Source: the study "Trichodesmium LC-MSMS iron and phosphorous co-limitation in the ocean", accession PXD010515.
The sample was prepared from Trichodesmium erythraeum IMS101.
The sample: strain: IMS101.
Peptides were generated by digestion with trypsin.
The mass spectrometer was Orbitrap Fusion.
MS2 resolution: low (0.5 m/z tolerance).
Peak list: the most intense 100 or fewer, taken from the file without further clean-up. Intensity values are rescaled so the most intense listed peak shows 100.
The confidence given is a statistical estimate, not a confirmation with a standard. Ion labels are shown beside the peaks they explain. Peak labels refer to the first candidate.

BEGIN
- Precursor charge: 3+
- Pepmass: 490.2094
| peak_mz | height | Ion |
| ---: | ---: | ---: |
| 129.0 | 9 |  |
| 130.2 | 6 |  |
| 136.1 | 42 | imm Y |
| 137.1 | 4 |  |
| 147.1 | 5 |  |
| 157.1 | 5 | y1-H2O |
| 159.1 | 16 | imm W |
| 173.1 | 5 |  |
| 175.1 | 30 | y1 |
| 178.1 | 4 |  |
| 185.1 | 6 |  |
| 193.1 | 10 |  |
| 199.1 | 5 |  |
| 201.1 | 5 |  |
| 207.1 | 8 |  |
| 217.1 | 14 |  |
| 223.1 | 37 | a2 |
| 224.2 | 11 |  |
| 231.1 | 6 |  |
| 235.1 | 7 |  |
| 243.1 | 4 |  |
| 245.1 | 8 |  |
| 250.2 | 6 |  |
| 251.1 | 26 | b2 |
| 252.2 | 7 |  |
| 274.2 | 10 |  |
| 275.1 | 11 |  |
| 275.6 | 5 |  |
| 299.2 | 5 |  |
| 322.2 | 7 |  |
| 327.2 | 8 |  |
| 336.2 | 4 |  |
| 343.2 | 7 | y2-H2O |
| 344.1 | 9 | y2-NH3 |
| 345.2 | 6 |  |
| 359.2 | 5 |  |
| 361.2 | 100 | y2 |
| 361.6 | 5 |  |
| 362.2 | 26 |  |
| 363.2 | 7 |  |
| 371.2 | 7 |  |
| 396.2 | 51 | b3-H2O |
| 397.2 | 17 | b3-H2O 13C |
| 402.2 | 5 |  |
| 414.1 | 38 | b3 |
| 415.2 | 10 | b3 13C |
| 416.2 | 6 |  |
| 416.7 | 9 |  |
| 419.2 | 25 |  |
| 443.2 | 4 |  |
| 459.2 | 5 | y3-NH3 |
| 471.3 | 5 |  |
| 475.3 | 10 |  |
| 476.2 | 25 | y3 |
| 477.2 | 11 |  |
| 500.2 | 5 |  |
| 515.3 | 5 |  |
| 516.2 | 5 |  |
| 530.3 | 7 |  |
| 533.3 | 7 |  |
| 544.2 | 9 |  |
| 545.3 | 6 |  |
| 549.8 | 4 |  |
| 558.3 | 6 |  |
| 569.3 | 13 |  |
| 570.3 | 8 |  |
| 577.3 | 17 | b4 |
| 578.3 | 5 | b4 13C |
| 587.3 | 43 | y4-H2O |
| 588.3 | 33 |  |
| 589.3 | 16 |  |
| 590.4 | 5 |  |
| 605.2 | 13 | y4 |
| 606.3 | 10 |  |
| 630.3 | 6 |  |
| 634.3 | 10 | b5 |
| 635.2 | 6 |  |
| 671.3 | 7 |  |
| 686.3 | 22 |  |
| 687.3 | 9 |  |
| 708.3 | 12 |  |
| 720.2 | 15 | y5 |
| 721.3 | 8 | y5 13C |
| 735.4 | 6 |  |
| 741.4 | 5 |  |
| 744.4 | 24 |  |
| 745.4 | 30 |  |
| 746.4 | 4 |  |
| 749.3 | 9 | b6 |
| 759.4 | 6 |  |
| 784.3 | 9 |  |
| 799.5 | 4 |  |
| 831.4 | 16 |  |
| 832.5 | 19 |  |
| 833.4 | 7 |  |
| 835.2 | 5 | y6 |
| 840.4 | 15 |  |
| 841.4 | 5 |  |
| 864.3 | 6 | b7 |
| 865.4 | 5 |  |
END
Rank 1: HIYYGDDEDWR [almost certain, 99%]
Modified residues: none; Elemental formula: C66H85N17O22; Calculated monoisotopic mass: 1467.6055 Da; Bond coverage: 9 of 10; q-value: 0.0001